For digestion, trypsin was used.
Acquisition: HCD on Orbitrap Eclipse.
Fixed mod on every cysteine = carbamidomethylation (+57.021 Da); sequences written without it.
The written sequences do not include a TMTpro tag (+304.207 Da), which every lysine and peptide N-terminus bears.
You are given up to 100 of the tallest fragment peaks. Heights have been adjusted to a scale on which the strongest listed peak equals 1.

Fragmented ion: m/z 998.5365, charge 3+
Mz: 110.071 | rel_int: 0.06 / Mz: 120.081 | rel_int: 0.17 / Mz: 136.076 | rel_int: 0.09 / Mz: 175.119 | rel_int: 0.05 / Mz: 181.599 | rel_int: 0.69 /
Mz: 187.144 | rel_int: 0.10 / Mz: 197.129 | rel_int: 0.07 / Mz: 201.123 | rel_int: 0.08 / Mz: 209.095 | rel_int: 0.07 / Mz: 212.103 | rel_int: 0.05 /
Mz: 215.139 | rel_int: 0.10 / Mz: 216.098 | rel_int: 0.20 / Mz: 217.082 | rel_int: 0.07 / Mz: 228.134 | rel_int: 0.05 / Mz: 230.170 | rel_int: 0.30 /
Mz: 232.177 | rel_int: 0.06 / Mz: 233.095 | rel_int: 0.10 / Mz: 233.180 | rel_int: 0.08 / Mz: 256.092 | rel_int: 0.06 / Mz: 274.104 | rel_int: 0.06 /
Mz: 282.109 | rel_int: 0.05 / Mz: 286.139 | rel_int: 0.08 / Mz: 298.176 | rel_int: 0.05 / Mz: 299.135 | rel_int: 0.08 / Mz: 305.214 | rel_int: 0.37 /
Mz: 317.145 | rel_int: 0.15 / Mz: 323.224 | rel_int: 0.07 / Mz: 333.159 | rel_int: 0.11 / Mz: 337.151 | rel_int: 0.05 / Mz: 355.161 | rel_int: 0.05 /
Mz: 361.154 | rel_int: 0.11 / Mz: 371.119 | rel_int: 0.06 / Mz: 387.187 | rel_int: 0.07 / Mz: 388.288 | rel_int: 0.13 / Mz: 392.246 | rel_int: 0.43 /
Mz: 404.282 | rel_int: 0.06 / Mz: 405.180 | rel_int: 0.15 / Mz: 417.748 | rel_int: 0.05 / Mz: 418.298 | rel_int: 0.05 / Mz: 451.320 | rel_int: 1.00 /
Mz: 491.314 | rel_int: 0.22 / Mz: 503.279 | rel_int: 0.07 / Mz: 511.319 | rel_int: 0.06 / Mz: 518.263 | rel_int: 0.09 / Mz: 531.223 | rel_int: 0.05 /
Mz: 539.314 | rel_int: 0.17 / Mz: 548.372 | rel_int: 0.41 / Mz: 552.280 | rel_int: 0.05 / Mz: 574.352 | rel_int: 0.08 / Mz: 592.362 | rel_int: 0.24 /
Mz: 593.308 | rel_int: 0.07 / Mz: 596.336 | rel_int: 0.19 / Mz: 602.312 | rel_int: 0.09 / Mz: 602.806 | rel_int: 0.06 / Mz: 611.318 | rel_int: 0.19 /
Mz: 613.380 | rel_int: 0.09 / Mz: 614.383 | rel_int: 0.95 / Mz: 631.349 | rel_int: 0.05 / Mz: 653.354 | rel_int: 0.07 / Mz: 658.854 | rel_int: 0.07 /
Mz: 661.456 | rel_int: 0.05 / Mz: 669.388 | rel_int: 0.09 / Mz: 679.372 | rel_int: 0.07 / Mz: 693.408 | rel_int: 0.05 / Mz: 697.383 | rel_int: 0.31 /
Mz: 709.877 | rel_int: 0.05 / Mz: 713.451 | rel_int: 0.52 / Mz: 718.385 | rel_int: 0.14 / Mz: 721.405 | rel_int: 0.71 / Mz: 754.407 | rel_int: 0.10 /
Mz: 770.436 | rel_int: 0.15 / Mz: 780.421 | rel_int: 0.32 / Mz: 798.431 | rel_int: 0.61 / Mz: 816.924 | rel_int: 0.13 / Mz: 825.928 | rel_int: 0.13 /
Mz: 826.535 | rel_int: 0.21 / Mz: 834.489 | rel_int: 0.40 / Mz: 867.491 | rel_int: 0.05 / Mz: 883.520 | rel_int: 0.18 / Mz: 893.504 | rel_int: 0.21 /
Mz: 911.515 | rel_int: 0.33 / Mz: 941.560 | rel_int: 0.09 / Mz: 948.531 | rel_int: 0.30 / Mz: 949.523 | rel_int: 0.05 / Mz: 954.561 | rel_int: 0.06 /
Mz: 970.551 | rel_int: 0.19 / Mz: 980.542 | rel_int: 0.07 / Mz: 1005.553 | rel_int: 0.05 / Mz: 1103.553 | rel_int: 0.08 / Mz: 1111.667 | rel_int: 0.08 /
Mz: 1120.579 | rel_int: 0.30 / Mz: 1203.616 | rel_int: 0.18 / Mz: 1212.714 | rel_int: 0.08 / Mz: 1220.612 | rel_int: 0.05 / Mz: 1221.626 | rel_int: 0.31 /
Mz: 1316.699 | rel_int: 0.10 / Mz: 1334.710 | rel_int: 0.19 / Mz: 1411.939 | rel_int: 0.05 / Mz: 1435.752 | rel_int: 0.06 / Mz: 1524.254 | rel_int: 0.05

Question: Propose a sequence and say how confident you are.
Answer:
- SVTELNGDTITNTMTLGDIVYK | 99%

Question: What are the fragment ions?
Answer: y1 451.320, y2 614.383, y3 713.451, y4 826.535, y5 941.560, y7 1111.667, y8 1212.714, b1 392.246, b2 491.314, b3 592.362, b4 721.405, b5 834.489, b6 948.531, b7 1005.553, b8 1120.579, b9 1221.626, b10 1334.710, b11 1435.752, b3-H2O 574.352, b8-NH3 1103.553, b9-H2O 1203.616, b10-H2O 1316.699, a4 693.408, internal TI-CO 187.144, internal TI-H2O 197.129, internal VT 201.123, internal TI 215.139, internal TN 216.098, internal DT 217.082, internal LN 228.134, internal TM 233.095, internal GDT-H2O 256.092, internal GDT 274.104, internal LGD 286.139, internal TNT-H2O 299.135, internal TNT 317.145, internal GDTI 387.187, imm(Y) 136.076, intact tag 305.214

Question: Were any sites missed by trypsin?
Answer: No missed cleavages.

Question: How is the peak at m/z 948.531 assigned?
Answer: The ion observed at m/z 948.531 is b6. It represents the first 6 residues (SVTELN), charge 1+.

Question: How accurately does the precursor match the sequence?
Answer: Calculation gives m/z 998.5381, hence an error of -1.6 ppm.